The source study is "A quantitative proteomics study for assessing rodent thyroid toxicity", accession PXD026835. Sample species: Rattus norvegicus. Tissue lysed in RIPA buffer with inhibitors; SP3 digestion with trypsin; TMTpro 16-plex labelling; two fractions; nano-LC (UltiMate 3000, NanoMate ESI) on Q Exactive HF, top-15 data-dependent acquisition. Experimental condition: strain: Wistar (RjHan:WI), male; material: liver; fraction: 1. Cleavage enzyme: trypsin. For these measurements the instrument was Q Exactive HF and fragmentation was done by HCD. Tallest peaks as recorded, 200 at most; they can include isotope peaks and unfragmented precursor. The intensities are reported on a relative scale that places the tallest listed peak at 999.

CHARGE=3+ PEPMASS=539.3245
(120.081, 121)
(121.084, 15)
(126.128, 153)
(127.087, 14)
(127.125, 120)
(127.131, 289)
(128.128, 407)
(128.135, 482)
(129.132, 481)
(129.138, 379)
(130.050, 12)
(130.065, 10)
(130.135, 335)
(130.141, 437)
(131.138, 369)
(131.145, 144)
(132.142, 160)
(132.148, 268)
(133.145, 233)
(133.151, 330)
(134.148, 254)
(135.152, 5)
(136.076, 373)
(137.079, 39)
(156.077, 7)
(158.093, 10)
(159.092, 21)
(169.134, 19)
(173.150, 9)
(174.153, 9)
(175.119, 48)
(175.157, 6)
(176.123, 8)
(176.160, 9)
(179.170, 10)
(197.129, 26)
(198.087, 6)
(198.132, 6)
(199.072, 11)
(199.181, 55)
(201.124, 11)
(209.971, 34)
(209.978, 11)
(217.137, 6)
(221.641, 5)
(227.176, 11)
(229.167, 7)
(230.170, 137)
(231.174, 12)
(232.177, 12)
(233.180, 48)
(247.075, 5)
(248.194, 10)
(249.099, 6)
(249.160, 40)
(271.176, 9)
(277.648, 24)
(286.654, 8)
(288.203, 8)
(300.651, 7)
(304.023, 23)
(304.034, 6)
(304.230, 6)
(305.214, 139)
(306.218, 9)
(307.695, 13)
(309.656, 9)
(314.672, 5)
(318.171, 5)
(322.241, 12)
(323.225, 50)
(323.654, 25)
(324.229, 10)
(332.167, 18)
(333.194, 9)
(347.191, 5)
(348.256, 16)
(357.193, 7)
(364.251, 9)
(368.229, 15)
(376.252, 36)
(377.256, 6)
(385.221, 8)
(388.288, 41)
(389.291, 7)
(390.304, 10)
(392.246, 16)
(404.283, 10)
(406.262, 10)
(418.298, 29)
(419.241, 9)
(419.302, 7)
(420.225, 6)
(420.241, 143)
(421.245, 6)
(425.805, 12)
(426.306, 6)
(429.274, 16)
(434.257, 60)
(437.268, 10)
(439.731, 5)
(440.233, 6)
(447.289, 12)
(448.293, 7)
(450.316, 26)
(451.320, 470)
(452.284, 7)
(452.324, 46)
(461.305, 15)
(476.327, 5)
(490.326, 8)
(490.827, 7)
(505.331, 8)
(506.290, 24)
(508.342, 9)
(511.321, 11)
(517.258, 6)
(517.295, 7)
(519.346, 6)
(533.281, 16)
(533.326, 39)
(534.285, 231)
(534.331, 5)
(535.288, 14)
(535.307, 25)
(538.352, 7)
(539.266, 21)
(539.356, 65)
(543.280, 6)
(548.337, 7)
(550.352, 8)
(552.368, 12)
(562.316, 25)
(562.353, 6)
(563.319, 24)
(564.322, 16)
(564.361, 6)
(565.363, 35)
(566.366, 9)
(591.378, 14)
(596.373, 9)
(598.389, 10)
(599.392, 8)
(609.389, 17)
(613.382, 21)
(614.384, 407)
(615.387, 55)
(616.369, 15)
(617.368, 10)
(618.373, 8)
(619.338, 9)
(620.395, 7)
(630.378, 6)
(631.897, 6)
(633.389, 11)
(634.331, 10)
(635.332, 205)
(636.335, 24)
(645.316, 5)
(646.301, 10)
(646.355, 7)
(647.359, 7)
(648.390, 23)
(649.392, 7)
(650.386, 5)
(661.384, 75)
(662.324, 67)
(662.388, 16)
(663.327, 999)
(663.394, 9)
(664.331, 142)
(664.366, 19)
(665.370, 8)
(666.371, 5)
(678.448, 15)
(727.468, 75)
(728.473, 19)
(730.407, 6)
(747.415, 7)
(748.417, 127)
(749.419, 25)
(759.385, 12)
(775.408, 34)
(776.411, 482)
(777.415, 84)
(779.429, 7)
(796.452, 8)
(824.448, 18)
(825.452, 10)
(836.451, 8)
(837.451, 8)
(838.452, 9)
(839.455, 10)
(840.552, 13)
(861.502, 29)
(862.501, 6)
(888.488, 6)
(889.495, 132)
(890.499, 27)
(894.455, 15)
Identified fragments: 451.320 y1 +K[+304.2071], 614.384 y2 +Y, 307.695 y2 2+, 727.468 y3 +I, 840.552 y4 +L, 420.241 b1 +[+304.2071]-D, 534.285 b2 +N, 663.327 b3 +E, 776.411 b4 +L, 889.495 b5 +L, 596.373 y2-H2O, 517.258 b2-NH3, 645.316 b3-H2O, 646.301 b3-NH3, 759.385 b4-NH3, 392.246 a1, 506.290 a2, 635.332 a3, 748.417 a4, 861.502 a5, 199.181 internal LL-CO, 227.176 internal LL, 136.076 imm(Y), 305.214 cleaved tag, 126.128 reporter, 127.125 reporter, 127.131 reporter, 128.128 reporter, 128.135 reporter, 129.132 reporter, 129.138 reporter, 130.135 reporter, 130.141 reporter, 131.138 reporter, 131.145 reporter, 132.142 reporter, 132.148 reporter, 133.145 reporter, 133.151 reporter, 134.148 reporter, 135.152 reporter, 137.079 imm(Y) iso1, 306.218 cleaved tag iso1, 421.245 b1 iso1, 452.324 y1 iso1, 535.288 b2 iso1, 615.387 y2 iso1, 636.335 a3 iso1, 664.331 b3 iso1, 728.473 y3 iso1, 749.419 a4 iso1, 777.415 b4 iso1, 862.501 a5 iso1, 890.499 b5 iso1
Top hit: [+304.2071]-DNELLIYK[+304.2071]
Conf.: 0.99
Monoisotopic mass: 1614.9478 Da
Precursor error: +2.4 ppm
Explained intensity: 80%
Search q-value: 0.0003
Neutral mass: 1614.952 Da